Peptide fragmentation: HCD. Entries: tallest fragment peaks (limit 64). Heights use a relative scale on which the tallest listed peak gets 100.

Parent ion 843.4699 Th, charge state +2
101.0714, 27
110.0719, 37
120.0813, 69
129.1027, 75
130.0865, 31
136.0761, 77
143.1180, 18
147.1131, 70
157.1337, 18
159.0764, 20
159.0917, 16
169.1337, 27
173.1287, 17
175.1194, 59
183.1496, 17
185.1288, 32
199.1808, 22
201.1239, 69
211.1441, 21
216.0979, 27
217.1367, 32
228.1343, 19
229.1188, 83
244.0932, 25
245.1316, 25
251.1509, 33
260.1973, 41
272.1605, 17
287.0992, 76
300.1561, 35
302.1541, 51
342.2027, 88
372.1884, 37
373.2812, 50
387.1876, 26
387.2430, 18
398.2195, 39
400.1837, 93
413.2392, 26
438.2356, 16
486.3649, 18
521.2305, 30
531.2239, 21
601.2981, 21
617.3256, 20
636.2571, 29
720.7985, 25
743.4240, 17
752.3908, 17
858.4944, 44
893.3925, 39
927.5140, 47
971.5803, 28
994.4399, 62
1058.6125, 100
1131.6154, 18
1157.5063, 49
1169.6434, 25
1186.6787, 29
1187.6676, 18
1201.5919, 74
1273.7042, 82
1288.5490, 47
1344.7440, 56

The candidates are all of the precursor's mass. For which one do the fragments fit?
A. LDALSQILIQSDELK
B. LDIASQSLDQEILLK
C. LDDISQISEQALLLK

B = LDIASQSLDQEILLK.

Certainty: 0.99
Identified fragments:
1058.6125 y9
342.2027 b3
229.1188 b2
1273.7042 y11
129.1027 y1-H2O
147.1131 y1
201.1239 a2
1344.7440 y12
373.2812 y3
858.4944 y7
260.1973 y2
300.1561 internal DIA
130.0865 y1-NH3
1186.6787 y10
971.5803 y8
101.0714 Q immonium
413.2392 b4
387.1876 internal DIAS
1169.6434 y10-NH3
486.3649 y4
272.1605 internal IAS